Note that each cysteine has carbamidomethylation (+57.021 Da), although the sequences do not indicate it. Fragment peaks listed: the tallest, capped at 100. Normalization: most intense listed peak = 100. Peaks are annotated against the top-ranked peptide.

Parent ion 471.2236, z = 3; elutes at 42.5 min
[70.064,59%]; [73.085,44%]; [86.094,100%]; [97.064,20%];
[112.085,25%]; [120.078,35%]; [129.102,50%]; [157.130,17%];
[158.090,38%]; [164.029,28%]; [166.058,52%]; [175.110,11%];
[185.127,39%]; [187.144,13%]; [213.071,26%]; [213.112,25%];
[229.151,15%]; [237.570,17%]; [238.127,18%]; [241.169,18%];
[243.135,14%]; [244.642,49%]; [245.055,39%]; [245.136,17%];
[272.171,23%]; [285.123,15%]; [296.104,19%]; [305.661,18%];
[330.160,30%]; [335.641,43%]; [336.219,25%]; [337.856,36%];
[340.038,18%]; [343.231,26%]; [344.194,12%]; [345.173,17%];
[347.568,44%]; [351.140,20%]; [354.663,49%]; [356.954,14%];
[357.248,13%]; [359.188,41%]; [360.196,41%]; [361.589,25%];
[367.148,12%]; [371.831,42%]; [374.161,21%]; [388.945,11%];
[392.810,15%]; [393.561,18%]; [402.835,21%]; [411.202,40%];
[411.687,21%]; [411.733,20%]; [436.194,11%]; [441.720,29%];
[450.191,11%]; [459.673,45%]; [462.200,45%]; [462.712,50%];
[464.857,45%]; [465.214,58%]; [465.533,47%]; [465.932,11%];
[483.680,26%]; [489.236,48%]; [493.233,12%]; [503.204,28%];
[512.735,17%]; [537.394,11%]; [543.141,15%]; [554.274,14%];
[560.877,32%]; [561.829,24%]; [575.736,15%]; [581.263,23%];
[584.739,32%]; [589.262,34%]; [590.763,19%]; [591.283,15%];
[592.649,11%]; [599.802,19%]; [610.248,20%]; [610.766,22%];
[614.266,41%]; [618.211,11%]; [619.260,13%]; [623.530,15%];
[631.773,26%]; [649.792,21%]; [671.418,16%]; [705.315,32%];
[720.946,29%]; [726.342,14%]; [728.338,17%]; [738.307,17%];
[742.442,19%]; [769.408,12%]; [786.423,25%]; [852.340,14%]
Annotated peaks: none
Possible sequences: not identified
Precursor neutral mass: 1410.649 Da

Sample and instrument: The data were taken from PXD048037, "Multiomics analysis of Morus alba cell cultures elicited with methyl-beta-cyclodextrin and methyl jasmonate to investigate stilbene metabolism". The sample is from Morus alba. Experimental condition: material: suspension culture cells; extract: total protein, phenol extraction, tryptic digest. The protease used was trypsin. Note that the data were acquired on 6550 iFunnel Q-TOF LC/MS with CID fragmentation.